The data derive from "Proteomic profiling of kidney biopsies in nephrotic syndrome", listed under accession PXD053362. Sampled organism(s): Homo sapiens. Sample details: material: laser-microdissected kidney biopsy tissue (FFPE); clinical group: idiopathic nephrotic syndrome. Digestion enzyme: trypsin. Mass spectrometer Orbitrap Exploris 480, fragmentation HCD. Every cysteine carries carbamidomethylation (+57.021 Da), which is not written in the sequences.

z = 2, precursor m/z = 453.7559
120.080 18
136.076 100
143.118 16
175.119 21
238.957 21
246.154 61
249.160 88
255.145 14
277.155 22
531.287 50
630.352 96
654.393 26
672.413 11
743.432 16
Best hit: YLVGLDAR
Chance of being right: 99%
Also possible: none found
Mods: none
Monoisotopic mass: 905.4971 Da
Error: +0.2 ppm
From protein: Sarcosine dehydrogenase, mitochondrial (SARDH, Q9UL12)
Protein positions: 580-587
Neutral mass: 905.497 Da
Fragment ions:
120.080 18 ?
136.076 100 imm Y
143.118 16 ?
175.119 21 y1
238.957 21 ?
246.154 61 y2
249.160 88 a2
255.145 14 ?
277.155 22 b2
531.287 50 y5
630.352 96 y6
654.393 26 ?
672.413 11 ?
743.432 16 y7